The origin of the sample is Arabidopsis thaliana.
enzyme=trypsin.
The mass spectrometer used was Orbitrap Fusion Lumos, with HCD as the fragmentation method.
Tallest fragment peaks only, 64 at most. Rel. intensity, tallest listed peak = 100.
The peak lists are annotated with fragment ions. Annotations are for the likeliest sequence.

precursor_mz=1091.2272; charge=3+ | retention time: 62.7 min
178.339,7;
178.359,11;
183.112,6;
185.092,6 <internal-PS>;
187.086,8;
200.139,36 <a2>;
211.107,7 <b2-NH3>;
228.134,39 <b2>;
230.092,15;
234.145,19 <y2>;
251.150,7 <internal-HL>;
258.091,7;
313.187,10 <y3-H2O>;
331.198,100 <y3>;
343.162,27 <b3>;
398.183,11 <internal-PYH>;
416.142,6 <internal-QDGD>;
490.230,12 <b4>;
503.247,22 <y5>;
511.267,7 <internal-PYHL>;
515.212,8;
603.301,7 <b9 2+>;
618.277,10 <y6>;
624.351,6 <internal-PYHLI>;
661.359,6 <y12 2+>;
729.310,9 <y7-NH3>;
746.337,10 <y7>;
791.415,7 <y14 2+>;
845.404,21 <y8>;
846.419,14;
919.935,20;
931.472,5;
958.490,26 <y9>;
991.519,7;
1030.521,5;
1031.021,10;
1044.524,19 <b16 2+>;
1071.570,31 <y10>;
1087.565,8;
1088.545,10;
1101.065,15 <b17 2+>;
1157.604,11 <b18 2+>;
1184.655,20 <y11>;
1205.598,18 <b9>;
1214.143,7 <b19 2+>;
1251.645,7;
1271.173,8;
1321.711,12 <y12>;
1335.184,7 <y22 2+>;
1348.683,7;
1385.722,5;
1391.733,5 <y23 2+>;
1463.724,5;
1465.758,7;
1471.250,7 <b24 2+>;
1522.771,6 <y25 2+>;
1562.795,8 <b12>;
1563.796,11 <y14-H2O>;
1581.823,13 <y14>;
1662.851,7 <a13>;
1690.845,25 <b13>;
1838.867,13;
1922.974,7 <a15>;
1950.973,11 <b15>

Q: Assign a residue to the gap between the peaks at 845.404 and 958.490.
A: The observed gap, 113.086, agrees with the residue mass of leucine or isoleucine (L/I), 113.084.

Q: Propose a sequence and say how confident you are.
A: NLDFLEMWRPFLQPYHLIIVQDGDPSK (confidence 0.99)

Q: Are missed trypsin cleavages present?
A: Count: 0.